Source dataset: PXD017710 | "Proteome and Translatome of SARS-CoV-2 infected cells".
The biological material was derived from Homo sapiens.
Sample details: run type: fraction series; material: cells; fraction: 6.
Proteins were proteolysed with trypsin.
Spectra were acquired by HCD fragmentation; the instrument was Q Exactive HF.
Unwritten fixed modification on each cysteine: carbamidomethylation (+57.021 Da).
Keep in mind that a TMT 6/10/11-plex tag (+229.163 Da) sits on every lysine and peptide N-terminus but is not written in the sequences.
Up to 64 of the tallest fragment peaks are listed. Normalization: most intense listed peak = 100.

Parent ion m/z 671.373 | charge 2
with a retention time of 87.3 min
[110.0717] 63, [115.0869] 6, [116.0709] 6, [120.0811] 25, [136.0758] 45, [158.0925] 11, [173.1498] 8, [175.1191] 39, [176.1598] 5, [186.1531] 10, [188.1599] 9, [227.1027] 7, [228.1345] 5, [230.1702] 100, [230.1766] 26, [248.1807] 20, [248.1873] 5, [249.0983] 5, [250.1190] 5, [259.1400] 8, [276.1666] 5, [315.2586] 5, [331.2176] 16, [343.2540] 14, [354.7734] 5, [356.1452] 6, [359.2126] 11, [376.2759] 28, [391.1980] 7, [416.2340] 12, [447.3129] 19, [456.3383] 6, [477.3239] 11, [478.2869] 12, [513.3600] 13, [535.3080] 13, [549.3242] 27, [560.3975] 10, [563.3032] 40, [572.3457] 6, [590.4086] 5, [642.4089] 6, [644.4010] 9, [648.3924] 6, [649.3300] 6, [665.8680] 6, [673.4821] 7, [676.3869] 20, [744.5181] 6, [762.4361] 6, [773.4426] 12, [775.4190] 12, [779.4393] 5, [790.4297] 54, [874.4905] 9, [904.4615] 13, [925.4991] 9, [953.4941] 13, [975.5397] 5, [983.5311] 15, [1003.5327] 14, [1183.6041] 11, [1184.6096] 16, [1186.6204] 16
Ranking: {"EGFINYLTR": "99%"}
Intensity explained: 49%
Backbone bonds with an ion: 8 of 8
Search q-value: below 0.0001
Protein: Kunitz-type protease inhibitor 1 (SPINT1, O43278)
Residues: 135-143
Organism: Homo sapiens
Annotation:
| m/z | ion |
|---|---|
| 120.0811 | immonium F |
| 136.0758 | immonium Y |
| 158.0925 | y1-NH3 |
| 175.1191 | y1 |
| 230.1702 | cleaved tag |
| 259.1400 | y2-NH3 |
| 276.1666 | y2 |
| 331.2176 | a1 |
| 359.2126 | b1 |
| 391.1980 | int(INY) |
| 416.2340 | b2 |
| 535.3080 | a3 |
| 563.3032 | b3 |
| 648.3924 | a4 |
| 649.3300 | y5-NH3 |
| 676.3869 | b4 |
| 762.4361 | a5 |
| 779.4393 | y6 |
| 790.4297 | b5 |
| 925.4991 | a6 |
| 953.4941 | b6 |
| 983.5311 | y8 |